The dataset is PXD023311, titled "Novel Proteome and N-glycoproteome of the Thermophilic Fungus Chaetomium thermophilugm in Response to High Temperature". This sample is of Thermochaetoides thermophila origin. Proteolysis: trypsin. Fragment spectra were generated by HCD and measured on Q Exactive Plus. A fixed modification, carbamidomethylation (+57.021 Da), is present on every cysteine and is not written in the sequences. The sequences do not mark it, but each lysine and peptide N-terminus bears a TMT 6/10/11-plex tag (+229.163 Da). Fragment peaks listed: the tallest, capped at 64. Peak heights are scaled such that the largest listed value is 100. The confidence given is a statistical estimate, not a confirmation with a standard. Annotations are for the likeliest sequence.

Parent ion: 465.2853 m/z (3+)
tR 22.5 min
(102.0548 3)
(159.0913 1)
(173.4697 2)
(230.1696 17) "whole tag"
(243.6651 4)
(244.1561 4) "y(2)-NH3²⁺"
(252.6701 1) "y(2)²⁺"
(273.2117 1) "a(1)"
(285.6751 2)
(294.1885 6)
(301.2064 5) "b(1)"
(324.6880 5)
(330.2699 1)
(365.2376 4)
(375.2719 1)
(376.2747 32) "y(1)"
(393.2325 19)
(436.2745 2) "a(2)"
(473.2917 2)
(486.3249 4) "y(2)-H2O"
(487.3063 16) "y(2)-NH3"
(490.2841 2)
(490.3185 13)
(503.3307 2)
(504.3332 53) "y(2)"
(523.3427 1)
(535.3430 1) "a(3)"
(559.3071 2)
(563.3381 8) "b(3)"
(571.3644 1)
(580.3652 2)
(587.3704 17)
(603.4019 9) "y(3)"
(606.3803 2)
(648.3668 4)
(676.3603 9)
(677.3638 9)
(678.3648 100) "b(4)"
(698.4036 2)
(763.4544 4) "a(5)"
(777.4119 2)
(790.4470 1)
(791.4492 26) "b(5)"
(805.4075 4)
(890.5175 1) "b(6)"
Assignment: AYVDLVQK
Match confidence: 99%
Modified residues: only the fixed ones
Elemental formula: C59[13C]8H110N12[15N]2O17
Monoisotopic mass: 1392.8382 Da
Share of listed intensity explained: 70%
Cleavages seen: 6 of 7
Protein match: Isocitrate lyase (CTHT_0010800, G0S0P9)
Protein positions: 511-518
Residues the ladder does not order: Y2-V3